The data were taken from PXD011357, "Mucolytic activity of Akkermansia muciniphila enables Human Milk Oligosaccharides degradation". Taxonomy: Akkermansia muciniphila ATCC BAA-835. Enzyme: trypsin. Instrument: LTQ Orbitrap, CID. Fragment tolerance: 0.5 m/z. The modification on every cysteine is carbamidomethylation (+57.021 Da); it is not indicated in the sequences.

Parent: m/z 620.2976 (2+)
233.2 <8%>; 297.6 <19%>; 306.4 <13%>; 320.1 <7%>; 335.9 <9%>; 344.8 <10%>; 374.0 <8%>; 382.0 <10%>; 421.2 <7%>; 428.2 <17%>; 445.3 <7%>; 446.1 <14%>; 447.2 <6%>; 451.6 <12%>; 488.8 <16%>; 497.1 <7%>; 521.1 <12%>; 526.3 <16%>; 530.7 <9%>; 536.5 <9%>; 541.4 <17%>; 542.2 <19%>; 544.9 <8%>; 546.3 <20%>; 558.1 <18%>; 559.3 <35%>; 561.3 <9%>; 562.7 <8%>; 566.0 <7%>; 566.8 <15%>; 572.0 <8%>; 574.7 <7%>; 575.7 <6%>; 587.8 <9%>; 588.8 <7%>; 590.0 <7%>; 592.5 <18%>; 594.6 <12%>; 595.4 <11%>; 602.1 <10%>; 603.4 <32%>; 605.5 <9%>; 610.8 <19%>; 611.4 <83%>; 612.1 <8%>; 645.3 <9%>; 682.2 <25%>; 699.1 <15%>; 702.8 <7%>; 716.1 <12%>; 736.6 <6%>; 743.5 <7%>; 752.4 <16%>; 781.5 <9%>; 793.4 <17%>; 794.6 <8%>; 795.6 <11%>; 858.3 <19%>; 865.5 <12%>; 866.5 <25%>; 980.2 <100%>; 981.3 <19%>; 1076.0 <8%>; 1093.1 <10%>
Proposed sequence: CVNALSDWFK [0.99]
Elemental formula: C56H82N14O16S
Precursor mass error: +4.2 ppm
Matched intensity: 31%
Bond coverage: 5 of 9
Protein match: DNA gyrase subunit B (gyrB, B2URM5)
Position in protein: 137-146
Order not fixed by the main ion series: C1-V2, D7-K10
Explained peaks: 374.0 -> b3; 445.3 -> b4; 558.1 -> b5; 611.4 -> prec-18^2; 645.3 -> b6; 682.2 -> y5; 866.5 -> y7; 980.2 -> y8; 981.3 -> y8 M+1